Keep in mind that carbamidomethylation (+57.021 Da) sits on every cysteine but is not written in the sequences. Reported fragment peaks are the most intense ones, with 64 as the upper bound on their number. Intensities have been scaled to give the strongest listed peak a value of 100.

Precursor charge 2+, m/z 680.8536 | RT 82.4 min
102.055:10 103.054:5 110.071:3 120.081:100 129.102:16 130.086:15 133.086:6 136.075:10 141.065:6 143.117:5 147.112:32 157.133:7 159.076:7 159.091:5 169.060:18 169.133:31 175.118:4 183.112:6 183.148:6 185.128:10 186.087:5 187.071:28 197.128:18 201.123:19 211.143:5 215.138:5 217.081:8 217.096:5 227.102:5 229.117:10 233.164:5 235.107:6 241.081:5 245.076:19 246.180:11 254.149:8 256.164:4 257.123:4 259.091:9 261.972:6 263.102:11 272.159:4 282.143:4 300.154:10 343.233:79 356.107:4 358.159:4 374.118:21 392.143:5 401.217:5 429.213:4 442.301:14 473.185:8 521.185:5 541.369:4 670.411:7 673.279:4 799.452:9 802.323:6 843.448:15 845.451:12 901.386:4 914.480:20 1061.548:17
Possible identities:
1) EGLFDEEVVPVK | 99%
Modified residues: none
Formula: C62H97N13O21
Theoretical neutral mass: 1359.6922 Da
Matched intensity: 80%
Bond coverage: 10 of 11
Observed mass: 1359.693 Da
Stretches of unproven order: E1-G2
Ion assignments:
147.112	y1 +K
246.180	y2 +V
343.233	y3 +P
442.301	y4 +V
541.369	y5 +V
670.411	y6 +E
799.452	y7 +E
914.480	y8 +D
1061.548	y9 +F
187.071	b2 +EG
300.154	b3 +L
129.102	y1-H2O
130.086	y1-NH3
169.060	b2-H2O
282.143	b3-H2O
429.213	b4-H2O
673.279	b6-H2O
802.323	b7-H2O
901.386	b8-H2O
102.055	a1
159.076	a2
272.159	a3
169.133	int. VP-CO
197.128	int. VP
201.123	int. EV-CO
217.081	int. DE-CO
229.117	int. EV
235.107	int. FD-CO
241.081	int. EE-H2O
245.076	int. DE
259.091	int. EE
263.102	int. FD
356.107	int. DEE-H2O
358.159	int. EEV
374.118	int. DEE
392.143	int. FDE
473.185	int. DEEV
521.185	int. FDEE
120.081	immonium F

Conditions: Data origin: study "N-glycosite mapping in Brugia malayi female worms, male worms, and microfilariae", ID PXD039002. The biological source of the sample is Brugia malayi. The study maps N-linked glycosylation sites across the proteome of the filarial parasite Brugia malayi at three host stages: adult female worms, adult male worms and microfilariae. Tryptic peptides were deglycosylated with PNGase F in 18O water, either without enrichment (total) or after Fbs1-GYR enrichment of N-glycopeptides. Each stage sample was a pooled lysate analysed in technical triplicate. Experimental condition: material: microfilariae; time: microfilariae; treatment: PNGase F deglycosylation in 18O water; extract: total tryptic peptides (no enrichment). Cleaved with trypsin. Spectra from Q Exactive, fragmentation method HCD.